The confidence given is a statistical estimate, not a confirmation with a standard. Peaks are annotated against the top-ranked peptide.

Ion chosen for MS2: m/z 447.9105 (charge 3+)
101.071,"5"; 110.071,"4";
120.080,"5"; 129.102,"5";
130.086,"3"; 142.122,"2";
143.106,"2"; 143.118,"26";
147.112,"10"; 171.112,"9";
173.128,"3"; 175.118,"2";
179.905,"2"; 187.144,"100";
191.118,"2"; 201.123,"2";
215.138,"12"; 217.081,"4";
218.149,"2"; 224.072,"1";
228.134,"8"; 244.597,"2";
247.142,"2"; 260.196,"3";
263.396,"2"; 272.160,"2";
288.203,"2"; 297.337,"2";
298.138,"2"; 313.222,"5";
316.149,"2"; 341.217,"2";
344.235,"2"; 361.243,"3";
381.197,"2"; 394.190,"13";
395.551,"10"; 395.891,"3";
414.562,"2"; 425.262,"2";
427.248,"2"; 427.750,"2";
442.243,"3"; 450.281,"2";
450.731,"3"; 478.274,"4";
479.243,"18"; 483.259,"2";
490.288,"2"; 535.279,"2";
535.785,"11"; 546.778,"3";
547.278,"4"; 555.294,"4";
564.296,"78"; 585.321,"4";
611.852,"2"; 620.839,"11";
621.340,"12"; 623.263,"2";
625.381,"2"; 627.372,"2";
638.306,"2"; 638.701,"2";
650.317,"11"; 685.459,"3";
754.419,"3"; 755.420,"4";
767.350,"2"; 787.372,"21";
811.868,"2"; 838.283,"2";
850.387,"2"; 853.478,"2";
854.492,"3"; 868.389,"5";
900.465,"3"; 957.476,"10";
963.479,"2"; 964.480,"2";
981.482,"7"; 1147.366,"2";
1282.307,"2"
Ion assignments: 147.112 y1+ +K, 260.196 y2+ +L, 361.243 y3+ +T, 490.288 y4+ +E, 650.317 y5+ +C(cam), 787.372 y6+ +H, 394.190 y6++, 900.465 y7+ +I, 450.731 y7++, 957.476 y8+ +G, 479.243 y8++, 535.785 y9++ +L, 564.296 y10++ +G, 620.839 y11++ +L, 215.138 b2+ +TL, 272.160 b3+ +G, 981.482 b9+, 129.102 y1-H2O+, 130.086 y1-NH3+, 555.294 y10-H2O++, 187.144 a2+, 143.118 int. LG-CO, 171.112 int. LG, 228.134 int. GLG, 341.217 int. LGLG, 110.071 imm. H, 621.340 y11++ 13C
Peptide: TLGLGIHC(cam)ETLK (almost certain)
Mass error: -1.9 ppm
Intensity explained: 73%
Measured neutral mass: 1340.710 Da
Order not shown by the fragments: none

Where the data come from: The experiment used HCD for fragmentation. The peptides are synthetic standards.